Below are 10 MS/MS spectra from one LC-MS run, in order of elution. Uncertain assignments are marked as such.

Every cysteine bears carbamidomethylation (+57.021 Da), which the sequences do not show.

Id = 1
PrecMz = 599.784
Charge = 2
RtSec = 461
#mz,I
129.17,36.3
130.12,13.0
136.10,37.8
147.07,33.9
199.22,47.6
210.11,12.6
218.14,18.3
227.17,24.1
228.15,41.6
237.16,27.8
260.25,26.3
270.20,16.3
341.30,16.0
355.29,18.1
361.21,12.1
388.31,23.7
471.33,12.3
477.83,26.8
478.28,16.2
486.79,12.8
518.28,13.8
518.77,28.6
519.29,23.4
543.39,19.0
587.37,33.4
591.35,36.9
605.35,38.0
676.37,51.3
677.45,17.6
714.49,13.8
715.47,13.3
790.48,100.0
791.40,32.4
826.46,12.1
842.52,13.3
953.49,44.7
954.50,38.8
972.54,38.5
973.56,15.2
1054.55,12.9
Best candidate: GSTYNASEEIK (confidence 99%)
Monoisotopic mass: 1197.5513 Da
Cleavages seen: 8 of 10
Precursor neutral mass: 1197.553 Da
Assigned peaks: 147.07: y1 | 260.25: y2 | 518.28: y4 | 605.35: y5 | 676.37: y6 | 790.48: y7 | 953.49: y8 | 1054.55: y9 | 129.17: y1-H2O | 518.77: y9-H2O++ | 228.15: b3-H2O | 218.14: a3 | 136.10: imm. Y | 677.45: y6 iso1 | 791.40: y7 iso1

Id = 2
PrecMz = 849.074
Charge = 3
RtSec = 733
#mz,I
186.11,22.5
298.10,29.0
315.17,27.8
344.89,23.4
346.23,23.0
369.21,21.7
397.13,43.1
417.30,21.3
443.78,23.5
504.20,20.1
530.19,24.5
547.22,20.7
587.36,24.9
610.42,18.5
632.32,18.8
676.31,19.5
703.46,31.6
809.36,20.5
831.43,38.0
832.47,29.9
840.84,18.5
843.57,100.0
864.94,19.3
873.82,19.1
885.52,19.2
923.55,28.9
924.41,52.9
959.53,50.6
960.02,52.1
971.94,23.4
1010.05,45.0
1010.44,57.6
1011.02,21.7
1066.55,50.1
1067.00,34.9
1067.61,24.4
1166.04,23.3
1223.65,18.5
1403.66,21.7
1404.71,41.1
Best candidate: QGEVLTATENVDNENGDKDVAAQK (confidence 99%)
Monoisotopic mass: 2544.1940 Da
Cleavages seen: 11 of 23
Precursor neutral mass: 2544.200 Da
Assigned peaks: 346.23: y3 | 417.30: y4 | 1403.66: y13 | 809.36: y15++ | 873.82: y16++ | 924.41: y17++ | 959.53: y18++ | 1010.44: y19++ | 1066.55: y20++ | 186.11: b2 | 315.17: b3 | 298.10: b3-NH3 | 397.13: b4-NH3 | 610.42: b6-H2O or y17-H2O+++

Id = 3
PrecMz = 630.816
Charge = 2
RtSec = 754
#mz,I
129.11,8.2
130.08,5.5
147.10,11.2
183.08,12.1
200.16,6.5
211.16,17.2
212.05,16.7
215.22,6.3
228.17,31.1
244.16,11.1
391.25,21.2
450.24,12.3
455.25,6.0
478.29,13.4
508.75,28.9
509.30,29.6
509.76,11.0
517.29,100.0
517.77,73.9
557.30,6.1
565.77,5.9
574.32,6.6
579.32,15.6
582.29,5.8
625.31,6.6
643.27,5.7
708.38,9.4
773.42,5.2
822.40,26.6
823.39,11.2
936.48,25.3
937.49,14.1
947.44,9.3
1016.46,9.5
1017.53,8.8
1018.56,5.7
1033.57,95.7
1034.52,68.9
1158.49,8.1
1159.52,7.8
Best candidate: INPNNETSPFK (confidence 99%)
Monoisotopic mass: 1259.6146 Da
Cleavages seen: 9 of 10
Precursor neutral mass: 1259.617 Da
Assigned peaks: 147.10: y1 | 391.25: y3 | 478.29: y4 | 579.32: y5 | 708.38: y6 | 822.40: y7 | 936.48: y8 | 1033.57: y9 | 517.29: y9++ | 574.32: y10++ | 228.17: b2 | 129.11: y1-H2O | 1016.46: y9-NH3 | 211.16: b2-NH3 | 200.16: a2 | 823.39: y7 iso1 | 937.49: y8 iso1 | 1034.52: y9 iso1

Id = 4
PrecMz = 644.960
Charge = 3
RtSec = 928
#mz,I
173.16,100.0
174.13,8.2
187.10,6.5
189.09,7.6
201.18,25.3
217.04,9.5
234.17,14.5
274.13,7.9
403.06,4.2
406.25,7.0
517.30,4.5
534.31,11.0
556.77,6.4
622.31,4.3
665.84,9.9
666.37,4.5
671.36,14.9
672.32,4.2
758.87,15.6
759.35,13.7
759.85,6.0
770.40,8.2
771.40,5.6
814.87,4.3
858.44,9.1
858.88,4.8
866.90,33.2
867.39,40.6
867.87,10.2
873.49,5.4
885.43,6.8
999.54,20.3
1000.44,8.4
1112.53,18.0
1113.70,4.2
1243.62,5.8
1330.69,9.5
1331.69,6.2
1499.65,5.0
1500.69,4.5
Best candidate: TVSEGESMLNDVHQGDSK (confidence 99%)
Monoisotopic mass: 1931.8531 Da
Cleavages seen: 12 of 17
Precursor neutral mass: 1931.858 Da
Assigned peaks: 234.17: y2 | 406.25: y4 | 534.31: y5 | 671.36: y6 | 770.40: y7 | 885.43: y8 | 999.54: y9 | 1112.53: y10 | 556.77: y10++ | 1243.62: y11 | 622.31: y11++ | 1330.69: y12 | 665.84: y12++ | 758.87: y14++ | 866.90: y16++ | 201.18: b2 | 517.30: y5-NH3 | 1499.65: y14-NH3 | 173.16: a2 | 1000.44: y9 iso1 | 1113.70: y10 iso1 | 1331.69: y12 iso1 | 1500.69: y14-NH3 iso1

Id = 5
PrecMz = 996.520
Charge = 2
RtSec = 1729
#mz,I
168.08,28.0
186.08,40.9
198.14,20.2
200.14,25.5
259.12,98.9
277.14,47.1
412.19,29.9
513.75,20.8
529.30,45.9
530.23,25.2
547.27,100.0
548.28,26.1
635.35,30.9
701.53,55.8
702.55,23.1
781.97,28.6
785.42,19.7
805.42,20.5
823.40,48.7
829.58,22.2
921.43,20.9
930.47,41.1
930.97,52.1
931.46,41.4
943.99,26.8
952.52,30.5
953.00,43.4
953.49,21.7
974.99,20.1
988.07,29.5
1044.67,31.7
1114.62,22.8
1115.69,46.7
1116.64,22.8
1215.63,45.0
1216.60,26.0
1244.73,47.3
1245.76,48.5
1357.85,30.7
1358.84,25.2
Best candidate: SDLDGFIEASQKPVTGTVK (confidence 90%)
Monoisotopic mass: 1991.0211 Da
Cleavages seen: 8 of 18
Precursor neutral mass: 1991.025 Da
Assigned peaks: 701.53: y7 | 829.58: y8 | 1044.67: y10 | 1115.69: y11 | 1244.73: y12 | 1357.85: y13 | 953.00: y18++ | 635.35: b6 | 823.40: b16++ | 930.47: b9-H2O | 702.55: y7 iso1 | 1116.64: y11 iso1 | 1358.84: y13 iso1

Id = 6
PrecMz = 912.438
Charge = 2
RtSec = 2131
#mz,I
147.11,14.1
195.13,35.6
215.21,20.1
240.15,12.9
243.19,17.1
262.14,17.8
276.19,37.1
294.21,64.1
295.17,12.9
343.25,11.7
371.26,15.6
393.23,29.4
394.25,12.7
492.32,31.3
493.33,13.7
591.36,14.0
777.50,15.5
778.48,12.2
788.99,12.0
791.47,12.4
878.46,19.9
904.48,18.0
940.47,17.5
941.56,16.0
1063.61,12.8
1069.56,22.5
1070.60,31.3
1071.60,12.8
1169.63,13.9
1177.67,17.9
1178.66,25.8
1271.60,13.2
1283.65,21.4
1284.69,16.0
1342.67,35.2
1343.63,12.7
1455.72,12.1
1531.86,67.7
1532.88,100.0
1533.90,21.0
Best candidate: LENGQNVEYWVVMDK (confidence 99%)
Monoisotopic mass: 1822.8560 Da
Cleavages seen: 9 of 14
Precursor neutral mass: 1822.861 Da
Assigned peaks: 147.11: y1 | 262.14: y2 | 393.23: y3 | 492.32: y4 | 591.36: y5 | 777.50: y6 | 940.47: y7 | 1069.56: y8 | 791.47: y13++ | 243.19: b2 | 215.21: a2 | 493.33: y4 iso1

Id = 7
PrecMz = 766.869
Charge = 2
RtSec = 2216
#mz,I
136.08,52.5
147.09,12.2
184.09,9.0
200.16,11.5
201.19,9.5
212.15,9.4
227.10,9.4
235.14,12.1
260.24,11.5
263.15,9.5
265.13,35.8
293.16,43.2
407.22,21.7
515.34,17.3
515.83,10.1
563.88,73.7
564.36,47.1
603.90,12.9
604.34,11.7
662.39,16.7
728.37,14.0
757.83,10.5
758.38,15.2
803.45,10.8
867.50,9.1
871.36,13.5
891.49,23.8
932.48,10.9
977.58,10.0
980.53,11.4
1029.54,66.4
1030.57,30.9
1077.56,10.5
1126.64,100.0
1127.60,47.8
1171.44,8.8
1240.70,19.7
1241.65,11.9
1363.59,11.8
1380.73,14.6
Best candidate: YENPPEWDEILK (confidence 99%)
Monoisotopic mass: 1531.7195 Da
Cleavages seen: 7 of 11
Precursor neutral mass: 1531.723 Da
Assigned peaks: 147.09: y1 | 260.24: y2 | 803.45: y6 | 932.48: y7 | 1029.54: y8 | 515.34: y8++ | 1126.64: y9 | 563.88: y9++ | 1240.70: y10 | 293.16: b2 | 407.22: b3 | 265.13: a2 | 757.83: parent-H2O++ | 1030.57: y8 iso1 | 1127.60: y9 iso1 | 1241.65: y10 iso1

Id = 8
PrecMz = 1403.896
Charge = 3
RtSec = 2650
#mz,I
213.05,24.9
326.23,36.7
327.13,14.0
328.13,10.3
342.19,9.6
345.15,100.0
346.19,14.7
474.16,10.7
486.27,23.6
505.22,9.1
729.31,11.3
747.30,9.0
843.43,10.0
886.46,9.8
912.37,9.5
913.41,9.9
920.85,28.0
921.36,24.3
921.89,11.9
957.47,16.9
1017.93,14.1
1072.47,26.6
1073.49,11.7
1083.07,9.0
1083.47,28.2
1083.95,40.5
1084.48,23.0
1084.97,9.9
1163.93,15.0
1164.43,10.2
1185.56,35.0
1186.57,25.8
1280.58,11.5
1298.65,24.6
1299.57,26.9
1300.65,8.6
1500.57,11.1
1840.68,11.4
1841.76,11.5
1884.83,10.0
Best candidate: FVHDDDLDDIINDEDLCPLDPEDYDGDRDTDGCPDN (confidence 90%)
Monoisotopic mass: 4208.6495 Da
Cleavages seen: 11 of 35
Precursor neutral mass: 4208.666 Da
Assigned peaks: 345.15: y3 | 505.22: y4 | 1164.43: y10 | 1840.68: y16 | 920.85: y16++ | 1083.47: y19++ | 729.31: b6 | 957.47: b8 | 1072.47: b9 | 1298.65: b11 | 886.46: b15++ | 1884.83: b16 | 1280.58: b11-H2O | 1185.56: b10 or b20++ | 1073.49: b9 iso1 | 1841.76: y16 iso1

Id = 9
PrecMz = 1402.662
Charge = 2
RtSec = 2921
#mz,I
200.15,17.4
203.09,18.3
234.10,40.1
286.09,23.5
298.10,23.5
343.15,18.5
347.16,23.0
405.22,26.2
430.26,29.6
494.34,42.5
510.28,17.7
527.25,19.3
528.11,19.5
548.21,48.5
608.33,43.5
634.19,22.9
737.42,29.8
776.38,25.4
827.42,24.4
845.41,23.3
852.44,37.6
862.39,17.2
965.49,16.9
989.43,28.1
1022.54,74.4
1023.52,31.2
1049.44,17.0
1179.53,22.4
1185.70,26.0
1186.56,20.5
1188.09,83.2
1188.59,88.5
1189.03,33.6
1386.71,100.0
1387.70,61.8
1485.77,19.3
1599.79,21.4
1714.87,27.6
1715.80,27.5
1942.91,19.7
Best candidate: TTLNPMGFDIDNVSNYGLDENFISK (confidence 99%)
Monoisotopic mass: 2803.3011 Da
Cleavages seen: 17 of 24
Precursor neutral mass: 2803.309 Da
Assigned peaks: 234.10: y2 | 347.16: y3 | 494.34: y4 | 608.33: y5 | 737.42: y6 | 852.44: y7 | 965.49: y8 | 1022.54: y9 | 1185.70: y10 | 1386.71: y12 | 1485.77: y13 | 1599.79: y14 | 1714.87: y15 | 1942.91: y17 | 1188.09: y21++ | 203.09: b2 | 430.26: b4 | 527.25: b5 | 862.39: b8 | 298.10: b3-H2O | 510.28: b5-NH3 | 845.41: b8-NH3 | 1023.52: y9 iso1 | 1186.56: y10 iso1 | 1387.70: y12 iso1 | 1715.80: y15 iso1

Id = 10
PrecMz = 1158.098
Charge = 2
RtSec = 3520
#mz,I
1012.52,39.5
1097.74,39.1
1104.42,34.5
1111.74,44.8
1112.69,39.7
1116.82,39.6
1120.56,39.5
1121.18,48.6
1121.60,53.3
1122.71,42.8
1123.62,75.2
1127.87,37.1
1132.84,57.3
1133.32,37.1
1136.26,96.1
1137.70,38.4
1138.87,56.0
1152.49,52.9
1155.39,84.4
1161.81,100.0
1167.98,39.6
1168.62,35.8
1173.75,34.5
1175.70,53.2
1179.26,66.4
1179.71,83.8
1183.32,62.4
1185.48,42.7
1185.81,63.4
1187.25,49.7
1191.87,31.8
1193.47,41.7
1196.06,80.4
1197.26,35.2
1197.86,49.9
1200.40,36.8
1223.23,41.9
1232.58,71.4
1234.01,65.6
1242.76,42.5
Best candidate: VGLVGIGNCFSGLIQGIEYYR (confidence 60%)
Precursor neutral mass: 2314.181 Da
Assigned peaks: nothing assigned

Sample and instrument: The sample is from Nitrosopumilus maritimus SCM1. Sample details: strain: SCM1; material: whole cells; medium: trace metal clean medium with 1 mM ammonia. Enzymatic digestion was performed using trypsin. Acquisition instrument: Orbitrap Fusion. Expect fragment mass errors of up to 0.5 m/z.